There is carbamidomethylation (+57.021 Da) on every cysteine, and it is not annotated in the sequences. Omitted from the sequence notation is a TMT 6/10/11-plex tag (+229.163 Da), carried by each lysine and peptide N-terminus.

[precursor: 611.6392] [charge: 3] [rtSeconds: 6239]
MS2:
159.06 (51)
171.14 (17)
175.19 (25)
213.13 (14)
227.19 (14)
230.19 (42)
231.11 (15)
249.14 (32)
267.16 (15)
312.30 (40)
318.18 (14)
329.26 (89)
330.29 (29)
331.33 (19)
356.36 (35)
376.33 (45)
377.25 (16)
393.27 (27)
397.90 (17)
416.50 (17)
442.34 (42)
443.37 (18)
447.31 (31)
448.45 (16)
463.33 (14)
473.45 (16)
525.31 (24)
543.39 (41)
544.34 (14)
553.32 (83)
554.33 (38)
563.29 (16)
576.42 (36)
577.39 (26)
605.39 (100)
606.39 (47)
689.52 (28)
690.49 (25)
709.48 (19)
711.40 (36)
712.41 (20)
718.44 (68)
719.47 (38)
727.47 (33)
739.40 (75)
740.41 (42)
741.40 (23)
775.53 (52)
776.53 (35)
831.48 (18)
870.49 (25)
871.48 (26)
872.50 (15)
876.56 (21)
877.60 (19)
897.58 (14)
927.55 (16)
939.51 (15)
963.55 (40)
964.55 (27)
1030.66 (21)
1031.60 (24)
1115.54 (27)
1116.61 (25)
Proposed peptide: YCWMSTGLYIPGR (confidence 99%)
PTMs: only the fixed ones | Elemental formula: C81[13C]4H126N19[15N]O21S2 | Error: +0.3 ppm | Organism: Homo sapiens | Neutral mass: 1831.896 Da
Ions assigned: {"605.39": "y5", "329.26": "y3", "553.32": "b2", "739.40": "b3", "718.44": "y6", "775.53": "y7", "159.06": "imm W", "606.39": "y5 isotope", "442.34": "y4", "740.41": "b3 isotope", "963.55": "y9", "719.47": "y6 isotope", "554.33": "b2 isotope", "711.40": "a3", "1115.54": "b7", "964.55": "y9 isotope", "393.27": "b1", "870.49": "b4", "175.19": "y1", "525.31": "a2", "876.56": "y8", "473.45": "y9-H2O^2", "939.51": "b5-H2O"}

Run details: The material is from Homo sapiens. Proteolysis was carried out with trypsin. Peptides were fragmented with HCD and the spectra were recorded on Orbitrap Fusion. The fragment scans are low resolution (about ±0.5 m/z).